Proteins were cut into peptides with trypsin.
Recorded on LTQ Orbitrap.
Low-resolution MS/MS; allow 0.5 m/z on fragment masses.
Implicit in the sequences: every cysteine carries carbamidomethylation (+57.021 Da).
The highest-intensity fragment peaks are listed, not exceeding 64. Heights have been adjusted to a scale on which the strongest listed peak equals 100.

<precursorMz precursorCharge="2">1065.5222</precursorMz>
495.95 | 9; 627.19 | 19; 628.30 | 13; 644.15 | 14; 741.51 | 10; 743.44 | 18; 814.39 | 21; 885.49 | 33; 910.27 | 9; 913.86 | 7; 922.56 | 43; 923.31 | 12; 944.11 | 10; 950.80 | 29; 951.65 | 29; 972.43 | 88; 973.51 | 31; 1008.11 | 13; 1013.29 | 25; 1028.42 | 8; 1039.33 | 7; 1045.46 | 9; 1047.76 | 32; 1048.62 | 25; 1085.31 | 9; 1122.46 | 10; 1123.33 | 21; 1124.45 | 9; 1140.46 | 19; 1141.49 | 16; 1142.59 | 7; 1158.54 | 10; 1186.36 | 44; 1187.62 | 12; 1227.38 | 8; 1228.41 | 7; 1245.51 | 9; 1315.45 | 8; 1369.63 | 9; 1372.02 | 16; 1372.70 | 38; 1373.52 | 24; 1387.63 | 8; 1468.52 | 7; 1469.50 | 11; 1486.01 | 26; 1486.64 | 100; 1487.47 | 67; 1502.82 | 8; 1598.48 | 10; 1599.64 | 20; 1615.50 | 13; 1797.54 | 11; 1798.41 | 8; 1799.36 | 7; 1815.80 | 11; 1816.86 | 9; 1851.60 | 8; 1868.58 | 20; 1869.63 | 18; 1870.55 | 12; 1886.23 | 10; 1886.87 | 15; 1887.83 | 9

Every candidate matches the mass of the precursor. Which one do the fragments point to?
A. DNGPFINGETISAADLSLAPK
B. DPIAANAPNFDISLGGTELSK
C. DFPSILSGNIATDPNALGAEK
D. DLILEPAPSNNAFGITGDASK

Option A. How many b and y ions match? 24 for A, 1 for B, 2 for C and 2 for D.

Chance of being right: 90%
Assigned peaks:
ion	m/z
y7+	743.44
y8+	814.39
y9+	885.49
y10+	972.43
y11+	1085.31
y12+	1186.36
y13+	1315.45
y14+	1372.70
y15+	1486.64
y16+	1599.64
y18++	922.56
y20++	1008.11
b6+	644.15
b9+	944.11
b10+	1045.46
b11+	1158.54
b12+	1245.51
b14+	1387.63
b15+	1502.82
b16+	1615.50
b18+	1815.80
b19+	1886.87
y15-H2O+	1468.52
b6-NH3+	627.19
b10-NH3+	1028.42
b11-H2O+	1140.46
b12-H2O+	1227.38
b14-H2O+	1369.63
y10+ M+1	973.51
b11-H2O+ M+1	1141.49
y14+ M+1	1373.52
y15+ M+1	1487.47
b18+ M+1	1816.86
b19+ M+1	1887.83